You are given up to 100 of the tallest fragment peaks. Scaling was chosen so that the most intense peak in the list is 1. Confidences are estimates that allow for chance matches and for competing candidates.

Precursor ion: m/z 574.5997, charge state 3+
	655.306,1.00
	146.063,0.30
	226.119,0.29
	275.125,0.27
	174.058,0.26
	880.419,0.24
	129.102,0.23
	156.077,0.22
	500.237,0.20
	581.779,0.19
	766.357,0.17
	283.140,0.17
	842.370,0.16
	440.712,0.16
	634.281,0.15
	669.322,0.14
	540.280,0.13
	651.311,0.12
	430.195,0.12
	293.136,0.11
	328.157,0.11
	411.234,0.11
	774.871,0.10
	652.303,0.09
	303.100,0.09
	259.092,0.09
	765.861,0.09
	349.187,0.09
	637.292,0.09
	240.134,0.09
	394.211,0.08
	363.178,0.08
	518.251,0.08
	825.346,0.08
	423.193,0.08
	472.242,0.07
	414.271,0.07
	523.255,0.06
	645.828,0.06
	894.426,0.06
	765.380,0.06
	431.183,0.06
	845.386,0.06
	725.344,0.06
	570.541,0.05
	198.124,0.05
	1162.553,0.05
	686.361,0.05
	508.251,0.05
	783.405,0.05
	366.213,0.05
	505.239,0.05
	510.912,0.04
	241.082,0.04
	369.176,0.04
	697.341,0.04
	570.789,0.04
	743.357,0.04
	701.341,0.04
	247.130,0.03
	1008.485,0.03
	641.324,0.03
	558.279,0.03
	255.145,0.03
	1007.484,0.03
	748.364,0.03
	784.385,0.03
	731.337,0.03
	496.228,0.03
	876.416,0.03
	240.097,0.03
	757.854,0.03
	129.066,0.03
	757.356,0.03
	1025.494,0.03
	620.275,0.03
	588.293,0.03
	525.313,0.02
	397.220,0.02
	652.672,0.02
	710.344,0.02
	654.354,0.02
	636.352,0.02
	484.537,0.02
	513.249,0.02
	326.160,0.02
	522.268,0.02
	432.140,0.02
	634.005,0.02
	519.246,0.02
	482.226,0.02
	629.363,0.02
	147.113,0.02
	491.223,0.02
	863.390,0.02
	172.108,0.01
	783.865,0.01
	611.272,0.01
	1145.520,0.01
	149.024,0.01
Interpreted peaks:
655.306: y_5
146.063: a_1
226.119: int QP
275.125: y_2-H2O
174.058: b_1
880.419: y_7
156.077: y_1
500.237: int PQHH
581.779: y_10++
766.357: y_13-NH3++
283.140: int PGQ
842.370: b_7
440.712: y_7++
430.195: y_3
293.136: y_2
328.157: y_5++
411.234: int KPGQ
774.871: y_13++
303.100: b_2
259.092: int EE
765.861: y_13-H2O++
363.178: int PQH
825.346: b_7-NH3
645.828: y_11++
725.344: int PQPQHH
198.124: int QP-CO
1162.553: y_10
508.251: int PGQPQ
241.082: int EE-H2O
701.341: y_12-H2O++
1008.485: y_8
496.228: y_8-NH3++
588.293: int PQPQH
710.344: y_12++
432.140: b_3
863.390: y_7-NH3
783.865: b_13++
1145.520: y_10-NH3
Assignment: [Acetyl]-MEEKPGQPQPQHHH [99%]
Mods: acetylation on the N-terminus
Bond coverage: 10 of 13
Source protein: FMR1-interacting protein NUFIP2 (NUFIP2, Q7Z417)
Protein's organism: Homo sapiens

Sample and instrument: Material from Homo sapiens was analysed. The technique used to fragment the peptides was HCD.